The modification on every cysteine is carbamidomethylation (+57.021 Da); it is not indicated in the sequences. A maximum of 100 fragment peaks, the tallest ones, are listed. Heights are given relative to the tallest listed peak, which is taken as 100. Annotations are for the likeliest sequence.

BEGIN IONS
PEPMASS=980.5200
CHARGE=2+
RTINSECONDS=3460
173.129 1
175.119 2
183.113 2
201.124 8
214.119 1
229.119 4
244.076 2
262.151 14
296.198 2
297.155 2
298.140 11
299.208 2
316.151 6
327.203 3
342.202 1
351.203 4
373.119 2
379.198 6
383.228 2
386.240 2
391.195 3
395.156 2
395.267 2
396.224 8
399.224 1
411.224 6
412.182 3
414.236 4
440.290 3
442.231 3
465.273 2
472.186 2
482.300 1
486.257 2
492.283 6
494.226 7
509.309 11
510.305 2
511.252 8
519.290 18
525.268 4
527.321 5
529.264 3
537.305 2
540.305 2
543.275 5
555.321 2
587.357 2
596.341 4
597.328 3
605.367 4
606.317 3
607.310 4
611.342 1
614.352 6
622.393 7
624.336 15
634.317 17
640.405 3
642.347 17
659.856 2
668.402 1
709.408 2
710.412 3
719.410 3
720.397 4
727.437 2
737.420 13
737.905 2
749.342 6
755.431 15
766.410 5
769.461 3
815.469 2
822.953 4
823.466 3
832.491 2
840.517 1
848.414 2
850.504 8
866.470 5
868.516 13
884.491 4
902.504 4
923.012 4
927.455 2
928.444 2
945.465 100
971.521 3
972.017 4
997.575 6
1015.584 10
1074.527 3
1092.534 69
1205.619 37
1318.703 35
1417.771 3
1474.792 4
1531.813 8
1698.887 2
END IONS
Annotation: 175.119 y1, 262.151 y2, 391.195 y3, 519.290 y4, 634.317 y5, 749.342 y6, 848.414 y7, 945.465 y8, 1092.534 y9, 1205.619 y10, 1318.703 y11, 659.856 y11++, 1417.771 y12, 1474.792 y13, 737.905 y13++, 1531.813 y14, 766.410 y14++, 822.953 y15++, 866.470 y16++, 923.012 y17++, 229.119 b2, 316.151 b3, 486.257 b5, 543.275 b6, 642.347 b7, 755.431 b8, 868.516 b9, 1015.584 b10, 1698.887 b16, 927.455 y8-H2O, 928.444 y8-NH3, 1074.527 y9-H2O, 298.140 b3-H2O, 411.224 b4-H2O, 525.268 b6-H2O, 624.336 b7-H2O, 737.420 b8-H2O, 850.504 b9-H2O, 997.575 b10-H2O, 201.124 a2, 614.352 a7, 727.437 a8, 840.517 a9, 971.521 parent-H2O++, 972.017 parent-NH3++, 214.119 GGV internal, 327.203 LGGV internal
ID: DLSLGGVLLFPVDDKESR
ID confidence: almost certain
Modified residues: none
Formula: C87H142N22O29
Matched intensity: 76%
Protein match: Chromodomain-helicase-DNA-binding protein 1-like (CHD1L, Q86WJ1)
Residues: 774-791
Taxon: Homo sapiens
Precursor neutral mass: 1959.025 Da
Stretches of unproven order: none

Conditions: Origin (species): Homo sapiens. Cleavage enzyme: trypsin. Fragmentation was carried out by HCD.